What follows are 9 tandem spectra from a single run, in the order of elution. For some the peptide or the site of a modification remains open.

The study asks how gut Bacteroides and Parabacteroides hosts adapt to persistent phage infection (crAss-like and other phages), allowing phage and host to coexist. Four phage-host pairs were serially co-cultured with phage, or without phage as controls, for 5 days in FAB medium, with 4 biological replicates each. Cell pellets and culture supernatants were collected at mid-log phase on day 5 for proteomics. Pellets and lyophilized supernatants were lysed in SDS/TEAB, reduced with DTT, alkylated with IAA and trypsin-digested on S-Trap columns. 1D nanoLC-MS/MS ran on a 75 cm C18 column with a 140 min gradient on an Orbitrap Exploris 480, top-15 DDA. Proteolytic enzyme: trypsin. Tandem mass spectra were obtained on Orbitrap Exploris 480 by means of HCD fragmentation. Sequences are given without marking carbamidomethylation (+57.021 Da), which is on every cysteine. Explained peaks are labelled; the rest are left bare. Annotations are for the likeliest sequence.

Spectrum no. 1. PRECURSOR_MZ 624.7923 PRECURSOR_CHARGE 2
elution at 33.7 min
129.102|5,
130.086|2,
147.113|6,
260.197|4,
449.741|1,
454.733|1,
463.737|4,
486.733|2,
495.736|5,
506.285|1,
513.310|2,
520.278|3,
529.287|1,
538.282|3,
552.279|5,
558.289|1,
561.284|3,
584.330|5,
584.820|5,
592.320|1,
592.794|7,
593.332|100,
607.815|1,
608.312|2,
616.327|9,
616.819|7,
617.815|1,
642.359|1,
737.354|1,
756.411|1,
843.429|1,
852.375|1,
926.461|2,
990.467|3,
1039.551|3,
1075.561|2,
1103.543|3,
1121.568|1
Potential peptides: none found
Seems to contain ions of: KLRDENSM[Oxidation]LK (2+, m/z 625.33): y1 (147.113), y2 (260.197), y5 (608.312), b5 (642.359), y6 (737.354), b7 (843.429), y7 (852.375), b8 (990.467), y9 (1121.568)

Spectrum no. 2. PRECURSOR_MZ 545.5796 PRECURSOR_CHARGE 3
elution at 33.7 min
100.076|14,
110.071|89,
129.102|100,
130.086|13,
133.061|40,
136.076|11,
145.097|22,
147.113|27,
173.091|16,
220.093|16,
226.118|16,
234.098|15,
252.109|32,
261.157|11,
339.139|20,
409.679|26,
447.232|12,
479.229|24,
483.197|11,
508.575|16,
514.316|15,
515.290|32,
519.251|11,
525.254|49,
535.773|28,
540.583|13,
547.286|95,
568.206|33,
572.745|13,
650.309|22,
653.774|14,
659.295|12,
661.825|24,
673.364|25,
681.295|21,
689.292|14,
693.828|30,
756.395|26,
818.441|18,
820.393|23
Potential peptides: no confident match

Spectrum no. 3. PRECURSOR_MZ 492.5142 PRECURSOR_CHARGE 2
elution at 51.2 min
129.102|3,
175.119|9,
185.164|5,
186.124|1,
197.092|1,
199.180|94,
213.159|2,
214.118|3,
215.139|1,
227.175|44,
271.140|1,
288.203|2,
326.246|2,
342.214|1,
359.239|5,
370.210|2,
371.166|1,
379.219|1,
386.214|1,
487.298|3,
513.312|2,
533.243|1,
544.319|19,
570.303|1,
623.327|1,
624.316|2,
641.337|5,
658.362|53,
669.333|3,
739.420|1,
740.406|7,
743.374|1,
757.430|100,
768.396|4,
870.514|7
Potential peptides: not identified
Seems to contain ions of: LIVNGQAIR (2+, m/z 492.30): y1 (175.119), b2 (227.175), y2 (288.203), b3 (326.246), y3 (359.239), y4 (487.298), y5 (544.319), y6 (658.362), y7 (757.430), y8 (870.514)

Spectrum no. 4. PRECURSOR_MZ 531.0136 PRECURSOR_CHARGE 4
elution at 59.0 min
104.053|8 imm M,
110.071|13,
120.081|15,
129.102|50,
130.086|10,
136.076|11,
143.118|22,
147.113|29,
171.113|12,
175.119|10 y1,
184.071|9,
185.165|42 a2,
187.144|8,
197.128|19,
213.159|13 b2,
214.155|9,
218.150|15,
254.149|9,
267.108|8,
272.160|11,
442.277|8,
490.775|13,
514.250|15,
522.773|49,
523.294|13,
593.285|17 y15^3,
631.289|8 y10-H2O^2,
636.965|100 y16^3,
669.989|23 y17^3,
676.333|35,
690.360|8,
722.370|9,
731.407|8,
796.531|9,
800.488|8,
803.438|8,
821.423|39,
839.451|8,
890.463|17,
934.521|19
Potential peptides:
1) LVMGGRDLENNTMEVMRR | moderate

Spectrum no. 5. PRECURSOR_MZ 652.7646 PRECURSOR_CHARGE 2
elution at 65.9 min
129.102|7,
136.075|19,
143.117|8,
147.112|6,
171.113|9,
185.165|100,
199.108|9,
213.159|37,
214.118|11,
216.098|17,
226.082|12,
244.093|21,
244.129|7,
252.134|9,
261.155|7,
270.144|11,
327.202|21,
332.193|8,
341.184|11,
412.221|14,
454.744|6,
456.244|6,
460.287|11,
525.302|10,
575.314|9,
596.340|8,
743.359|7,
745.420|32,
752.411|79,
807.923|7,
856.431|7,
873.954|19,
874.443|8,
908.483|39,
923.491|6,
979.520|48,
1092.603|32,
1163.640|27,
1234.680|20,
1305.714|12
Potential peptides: unknown
Seems to contain ions of: IVNEPTAAALAYGIDKANK (3+, m/z 653.69): y1 (147.112), b2 (213.159), y2 (261.155), b3 (327.202), y3 (332.193), b4 (456.244), y4 (460.287), y5 (575.314), y7 (745.420), y8 (908.483), y9 (979.520), y10 (1092.603), y11 (1163.640), y12 (1234.680), y13 (1305.714)

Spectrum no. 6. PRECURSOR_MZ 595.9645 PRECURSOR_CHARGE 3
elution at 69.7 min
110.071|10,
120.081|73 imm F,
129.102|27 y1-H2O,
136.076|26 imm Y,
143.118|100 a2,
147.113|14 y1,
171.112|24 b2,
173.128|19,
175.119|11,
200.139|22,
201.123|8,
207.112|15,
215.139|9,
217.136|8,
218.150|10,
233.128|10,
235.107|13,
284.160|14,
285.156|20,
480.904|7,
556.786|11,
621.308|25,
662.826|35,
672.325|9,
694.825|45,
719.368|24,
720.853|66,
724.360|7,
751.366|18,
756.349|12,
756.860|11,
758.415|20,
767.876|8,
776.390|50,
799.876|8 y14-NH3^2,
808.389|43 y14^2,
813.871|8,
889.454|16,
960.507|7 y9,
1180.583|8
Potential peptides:
1) GLFMDYVEQQTAAGKK | low

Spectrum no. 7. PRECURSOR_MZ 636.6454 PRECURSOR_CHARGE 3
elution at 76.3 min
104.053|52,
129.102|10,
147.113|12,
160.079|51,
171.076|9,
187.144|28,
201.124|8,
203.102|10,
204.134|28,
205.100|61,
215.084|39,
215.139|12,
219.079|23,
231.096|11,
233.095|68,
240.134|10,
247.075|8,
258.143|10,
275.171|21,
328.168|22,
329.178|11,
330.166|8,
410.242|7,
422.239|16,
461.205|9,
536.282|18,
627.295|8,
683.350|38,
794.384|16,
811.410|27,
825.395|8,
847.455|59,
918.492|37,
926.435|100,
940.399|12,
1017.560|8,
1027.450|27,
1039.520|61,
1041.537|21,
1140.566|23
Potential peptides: no confident match
Seems to contain ions of: MTIDQFNFAGK (2+, m/z 636.30): y1 (147.113), y2 (204.134), b2 (233.095), y3 (275.171), y4 (422.239), b4 (461.205), y5 (536.282), y6 (683.350), y7 (811.410), y8 (926.435), y9 (1039.520), y10 (1140.566)

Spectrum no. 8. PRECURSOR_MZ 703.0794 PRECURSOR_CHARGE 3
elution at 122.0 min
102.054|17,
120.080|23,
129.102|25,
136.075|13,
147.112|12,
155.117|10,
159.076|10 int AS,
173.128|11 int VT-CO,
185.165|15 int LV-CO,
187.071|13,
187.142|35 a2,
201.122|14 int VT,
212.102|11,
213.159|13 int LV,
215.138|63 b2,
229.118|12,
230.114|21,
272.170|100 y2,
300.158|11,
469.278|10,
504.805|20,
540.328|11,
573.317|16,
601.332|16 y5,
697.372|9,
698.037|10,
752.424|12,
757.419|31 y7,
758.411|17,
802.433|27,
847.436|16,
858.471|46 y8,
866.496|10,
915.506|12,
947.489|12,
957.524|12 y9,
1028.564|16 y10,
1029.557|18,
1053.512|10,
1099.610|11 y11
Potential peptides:
1) TLLASPLVAAAAAVTGVITDPR | high
Chemical formula: C94H163N25O29 | Mass error: +5.5 ppm | Share of listed intensity explained: 51%

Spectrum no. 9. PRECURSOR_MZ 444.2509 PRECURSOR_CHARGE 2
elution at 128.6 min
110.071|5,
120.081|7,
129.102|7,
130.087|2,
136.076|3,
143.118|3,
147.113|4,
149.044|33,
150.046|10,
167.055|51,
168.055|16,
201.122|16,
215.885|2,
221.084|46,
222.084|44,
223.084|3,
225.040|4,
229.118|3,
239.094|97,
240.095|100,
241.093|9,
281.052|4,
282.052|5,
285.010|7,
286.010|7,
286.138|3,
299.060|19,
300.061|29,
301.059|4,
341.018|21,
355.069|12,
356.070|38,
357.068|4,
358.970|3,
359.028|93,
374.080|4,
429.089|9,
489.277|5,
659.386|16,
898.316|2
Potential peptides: not identified